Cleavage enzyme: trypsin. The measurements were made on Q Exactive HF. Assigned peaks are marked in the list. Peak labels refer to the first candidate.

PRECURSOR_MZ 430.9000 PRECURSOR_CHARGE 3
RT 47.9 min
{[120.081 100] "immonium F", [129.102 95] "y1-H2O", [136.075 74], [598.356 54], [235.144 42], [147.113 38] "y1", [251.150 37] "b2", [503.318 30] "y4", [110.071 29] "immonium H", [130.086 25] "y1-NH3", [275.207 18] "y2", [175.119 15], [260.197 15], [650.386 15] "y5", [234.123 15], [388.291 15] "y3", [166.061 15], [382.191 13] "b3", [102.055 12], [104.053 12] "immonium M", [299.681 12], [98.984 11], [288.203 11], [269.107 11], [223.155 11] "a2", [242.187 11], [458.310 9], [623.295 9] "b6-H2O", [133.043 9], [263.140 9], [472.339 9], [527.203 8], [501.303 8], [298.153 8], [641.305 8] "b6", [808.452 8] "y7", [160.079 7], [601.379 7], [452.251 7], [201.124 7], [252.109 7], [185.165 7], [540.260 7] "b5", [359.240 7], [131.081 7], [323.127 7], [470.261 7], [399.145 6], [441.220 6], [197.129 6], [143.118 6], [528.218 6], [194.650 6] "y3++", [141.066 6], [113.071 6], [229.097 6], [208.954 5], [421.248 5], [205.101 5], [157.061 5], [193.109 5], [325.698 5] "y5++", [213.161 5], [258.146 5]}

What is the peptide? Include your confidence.
LHMTGTFDLKK
Conf.: very strong, 99%

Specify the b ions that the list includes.
b2, b3, b5 and b6.

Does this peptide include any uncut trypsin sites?
n = 1; after K10.

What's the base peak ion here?
The ion immonium F accounts for m/z 120.081: the immonium ion of phenylalanine.

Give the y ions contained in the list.
y1, y2, y3, y4, y5 and y7.